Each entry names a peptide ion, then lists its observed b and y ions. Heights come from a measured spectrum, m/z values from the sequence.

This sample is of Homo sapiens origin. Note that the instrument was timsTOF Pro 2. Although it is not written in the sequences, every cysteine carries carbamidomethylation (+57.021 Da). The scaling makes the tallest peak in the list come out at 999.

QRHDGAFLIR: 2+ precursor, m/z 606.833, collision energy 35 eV
ion at 665.311, 672 = b6 | ion at 676.414, 999 = y6 | ion at 791.441, 944 = y7 | ion at 812.380, 726 = b7 | ion at 928.500, 926 = y8

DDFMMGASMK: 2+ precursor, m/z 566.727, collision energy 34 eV
ion at 278.153, 707 = y2 | ion at 365.185, 566 = y3 | ion at 378.130, 804 = b3 | ion at 436.222, 115 = y4 | ion at 493.244, 999 = y5 | ion at 624.284, 716 = y6 |
ion at 755.325, 469 = y7 | ion at 902.393, 707 = y8

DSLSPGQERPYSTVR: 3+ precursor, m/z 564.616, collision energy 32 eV
ion at 316.150, 613 = b3 | ion at 403.182, 242 = b4 | ion at 504.267, 317 = y8++ | ion at 568.296, 415 = y9++ | ion at 596.807, 296 = y10++ | ion at 625.330, 249 = y5 |
ion at 645.333, 999 = y11++ | ion at 688.849, 454 = y12++ | ion at 722.383, 188 = y6 | ion at 745.392, 220 = y13++

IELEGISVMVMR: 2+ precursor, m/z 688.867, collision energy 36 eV
ion at 243.134, 652 = b2 | ion at 405.228, 500 = y3 | ion at 485.261, 102 = b4 | ion at 542.282, 214 = b5 | ion at 635.337, 724 = y5 | ion at 655.366, 764 = b6 |
ion at 722.369, 999 = y6 | ion at 835.453, 184 = y7 | ion at 892.474, 928 = y8 | ion at 1021.517, 703 = y9 | ion at 1134.601, 336 = y10 | ion at 1263.644, 418 = y11

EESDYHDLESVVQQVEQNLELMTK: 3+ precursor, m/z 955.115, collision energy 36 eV
ion at 248.160, 660 = y2 | ion at 379.201, 781 = y3 | ion at 492.285, 314 = y4 | ion at 553.282, 169 = y9++ | ion at 603.233, 653 = b10++ | ion at 621.328, 282 = y5 |
ion at 652.768, 637 = b11++ | ion at 666.845, 451 = y11++ | ion at 702.302, 709 = b12++ | ion at 730.874, 572 = y12++ | ion at 734.412, 403 = y6 | ion at 761.274, 516 = b6 |
ion at 766.331, 346 = b13++ | ion at 780.409, 218 = y13++ | ion at 830.360, 580 = b14++ | ion at 848.455, 72 = y7 | ion at 879.894, 459 = b15++ | ion at 944.416, 999 = b16++ |
ion at 976.513, 338 = y8 | ion at 989.385, 387 = b8 | ion at 1008.445, 685 = b17++ | ion at 1105.556, 419 = y9 | ion at 1186.530, 346 = b20++ | ion at 1204.624, 72 = y10 |
ion at 1243.072, 403 = b21++ | ion at 1304.528, 72 = b11 | ion at 1332.683, 314 = y11 | ion at 1403.596, 169 = b12 | ion at 1460.741, 282 = y12

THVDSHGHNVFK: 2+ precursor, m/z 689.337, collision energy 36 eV
ion at 239.114, 999 = b2 | ion at 294.181, 463 = y2 | ion at 338.182, 723 = b3 | ion at 393.250, 317 = y3 | ion at 453.209, 577 = b4 | ion at 507.293, 739 = y4 |
ion at 644.352, 349 = y5 | ion at 677.300, 292 = b6 | ion at 701.373, 569 = y6 | ion at 734.322, 292 = b7 | ion at 838.432, 439 = y7 | ion at 925.464, 81 = y8 |
ion at 1040.491, 552 = y9 | ion at 1084.492, 349 = b10 | ion at 1139.559, 341 = y10

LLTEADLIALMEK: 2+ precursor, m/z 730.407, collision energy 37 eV
ion at 407.196, 839 = y3 | ion at 520.280, 999 = y4 | ion at 591.317, 659 = y5 | ion at 643.330, 509 = b6 | ion at 704.401, 719 = y6 | ion at 756.414, 729 = b7 |
ion at 932.512, 789 = y8 | ion at 1003.549, 809 = y9 | ion at 1233.640, 410 = y11

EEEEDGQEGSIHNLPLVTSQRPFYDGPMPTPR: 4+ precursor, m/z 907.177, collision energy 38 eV
ion at 388.135, 652 = b3 | ion at 601.313, 890 = y5 | ion at 698.365, 413 = y6 | ion at 755.387, 576 = y7 | ion at 824.899, 293 = y14++ | ion at 924.957, 999 = y16++ |
ion at 1030.025, 771 = y18++

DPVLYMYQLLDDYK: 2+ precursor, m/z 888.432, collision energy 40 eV
ion at 213.087, 789 = b2 | ion at 312.155, 454 = b3 | ion at 425.203, 419 = y3 | ion at 425.239, 957 = b4 | ion at 540.230, 398 = y4 | ion at 588.303, 999 = b5 |
ion at 653.314, 594 = y5 | ion at 719.343, 175 = b6 | ion at 766.398, 363 = y6 | ion at 882.407, 265 = b7 | ion at 894.457, 726 = y7 | ion at 1057.520, 314 = y8 |
ion at 1123.549, 147 = b9 | ion at 1188.561, 321 = y9 | ion at 1351.624, 398 = y10 | ion at 1351.660, 440 = b11 | ion at 1464.708, 147 = y11 | ion at 1466.687, 245 = b12

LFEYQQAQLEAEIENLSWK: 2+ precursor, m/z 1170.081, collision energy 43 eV
ion at 333.192, 631 = y2 | ion at 533.308, 592 = y4 | ion at 647.351, 999 = y5 | ion at 681.324, 368 = b5 | ion at 776.394, 421 = y6 | ion at 1008.479, 828 = b8 |
ion at 1121.563, 315 = b9 | ion at 1218.600, 408 = y10 | ion at 1250.605, 539 = b10 | ion at 1450.685, 486 = b12